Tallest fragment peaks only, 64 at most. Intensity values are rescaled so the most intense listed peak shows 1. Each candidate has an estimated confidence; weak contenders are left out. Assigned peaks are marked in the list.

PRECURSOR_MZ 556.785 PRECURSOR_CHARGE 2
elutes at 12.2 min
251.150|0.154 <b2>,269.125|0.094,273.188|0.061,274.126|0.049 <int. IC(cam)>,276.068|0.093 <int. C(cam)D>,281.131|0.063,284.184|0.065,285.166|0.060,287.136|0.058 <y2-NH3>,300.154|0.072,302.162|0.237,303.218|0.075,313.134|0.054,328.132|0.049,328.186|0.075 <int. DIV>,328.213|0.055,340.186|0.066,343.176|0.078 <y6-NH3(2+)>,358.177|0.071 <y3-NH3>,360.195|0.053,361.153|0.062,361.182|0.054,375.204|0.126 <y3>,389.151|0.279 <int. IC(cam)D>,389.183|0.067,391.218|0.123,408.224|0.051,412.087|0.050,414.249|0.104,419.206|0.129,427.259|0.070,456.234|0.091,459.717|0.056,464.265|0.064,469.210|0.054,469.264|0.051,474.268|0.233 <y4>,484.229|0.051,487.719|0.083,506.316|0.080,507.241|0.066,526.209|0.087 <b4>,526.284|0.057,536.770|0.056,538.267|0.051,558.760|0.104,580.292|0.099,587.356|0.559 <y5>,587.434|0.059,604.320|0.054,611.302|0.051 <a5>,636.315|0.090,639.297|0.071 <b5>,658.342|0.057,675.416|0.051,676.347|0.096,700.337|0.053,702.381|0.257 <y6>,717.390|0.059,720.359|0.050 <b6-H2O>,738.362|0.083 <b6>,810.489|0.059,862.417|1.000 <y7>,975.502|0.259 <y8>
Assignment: HIC(cam)DIVAER
Chance of being right: 0.99
Molecular formula: C46H77N15O15S | Calculated monoisotopic mass: 1111.5444 Da | Share of listed intensity explained: 53% | Backbone bonds with an ion: 6 of 8 | Protein: Phosphotransferase (LOC123446817, F2DDR9) | Order not fixed by the main ion series: A7-R9

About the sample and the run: The specimen is from Hordeum vulgare. Recorded for this sample: strain: Morex. Proteins were subjected to digestion with trypsin. Instrument used: maXis.